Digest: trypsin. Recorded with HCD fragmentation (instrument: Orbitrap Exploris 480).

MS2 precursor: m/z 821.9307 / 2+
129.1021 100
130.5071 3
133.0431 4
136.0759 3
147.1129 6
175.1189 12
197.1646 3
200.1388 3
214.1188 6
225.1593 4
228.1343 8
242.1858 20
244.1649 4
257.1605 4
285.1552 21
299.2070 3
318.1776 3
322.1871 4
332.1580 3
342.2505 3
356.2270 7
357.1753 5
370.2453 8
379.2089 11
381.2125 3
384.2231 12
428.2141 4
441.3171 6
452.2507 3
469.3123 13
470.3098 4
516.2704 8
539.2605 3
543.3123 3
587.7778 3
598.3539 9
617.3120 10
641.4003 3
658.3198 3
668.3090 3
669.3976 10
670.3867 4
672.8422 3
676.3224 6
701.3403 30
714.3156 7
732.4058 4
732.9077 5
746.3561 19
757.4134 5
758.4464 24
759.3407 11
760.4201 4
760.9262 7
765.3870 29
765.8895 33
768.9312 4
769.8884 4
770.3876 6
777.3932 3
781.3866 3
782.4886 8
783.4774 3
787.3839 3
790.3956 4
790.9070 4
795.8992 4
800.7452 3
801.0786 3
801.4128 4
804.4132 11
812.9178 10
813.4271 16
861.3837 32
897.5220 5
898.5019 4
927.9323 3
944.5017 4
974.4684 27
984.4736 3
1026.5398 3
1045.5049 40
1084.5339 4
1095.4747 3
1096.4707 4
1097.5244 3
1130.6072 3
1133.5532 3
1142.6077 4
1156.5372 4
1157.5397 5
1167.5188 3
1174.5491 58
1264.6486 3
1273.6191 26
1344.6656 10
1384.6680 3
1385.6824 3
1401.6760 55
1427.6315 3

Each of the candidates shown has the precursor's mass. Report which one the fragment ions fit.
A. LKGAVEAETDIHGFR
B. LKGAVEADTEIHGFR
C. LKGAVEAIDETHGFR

LKGAVEAIDETHGFR, option C. b and y ions matched: 21 for A, 21 for B and 24 for C.

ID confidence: very high, 99%
Peak labels:
ion	m/z
y1	175.12
y2	322.19
y3	379.21
y4	516.27
y5	617.31
y6	746.36
y7	861.38
y8	974.47
y9	1045.50
y10	1174.55
y10++	587.78
y11	1273.62
y12	1344.67
y13	1401.68
y13++	701.34
y14++	765.39
b2	242.19
b3	299.21
b4	370.25
b5	469.31
b6	598.35
b7	669.40
b10	1026.54
b12	1264.65
y10-H2O	1156.54
b2-NH3	225.16
a4	342.25
a5	441.32
a7	641.40
parent-H2O++	812.92
parent-NH3++	813.43
int. GAV	228.13
int. KGA	257.16
int. KGAV	356.23
int. GAVE	357.18
y14++ iso1	765.89
y10-H2O iso1	1157.54